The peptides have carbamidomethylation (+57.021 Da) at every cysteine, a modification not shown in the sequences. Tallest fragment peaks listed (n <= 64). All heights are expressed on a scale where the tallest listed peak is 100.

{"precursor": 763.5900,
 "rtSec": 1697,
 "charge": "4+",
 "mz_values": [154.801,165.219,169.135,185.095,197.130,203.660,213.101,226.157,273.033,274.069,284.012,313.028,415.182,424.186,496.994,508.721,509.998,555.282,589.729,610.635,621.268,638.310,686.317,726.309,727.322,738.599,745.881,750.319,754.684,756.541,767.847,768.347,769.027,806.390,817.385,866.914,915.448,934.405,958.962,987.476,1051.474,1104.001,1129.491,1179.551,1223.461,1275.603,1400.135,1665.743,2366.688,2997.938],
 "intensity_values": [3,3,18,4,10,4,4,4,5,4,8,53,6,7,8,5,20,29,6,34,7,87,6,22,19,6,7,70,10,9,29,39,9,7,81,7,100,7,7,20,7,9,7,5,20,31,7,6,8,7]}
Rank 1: MRTESEPSCGSPVVSGDPKEDHNYSSAK
Probability correct: 0.90
Next best: none
Molecular formula: C124H195N37O49S2
Calculated monoisotopic mass: 3050.3346 Da
Error: -1.2 ppm
Explained intensity: 57%
Neutral mass: 3050.331 Da
Annotation: 555.282 is y5 | 806.390 is y7 | 1275.603 is y11 | 638.310 is y11++ | 767.847 is y14++ | 817.385 is y15++ | 866.914 is y16++ | 915.448 is y17++ | 610.635 is y17+++ | 958.962 is y18++ | 987.476 is y19++ | 169.135 is internal PV-CO | 185.095 is internal PS | 197.130 is internal PV | 226.157 is internal PK | 768.347 is y14++ isotope

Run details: Material from Homo sapiens was analysed. Cleavage enzyme: trypsin. For these spectra the fragmentation method was HCD.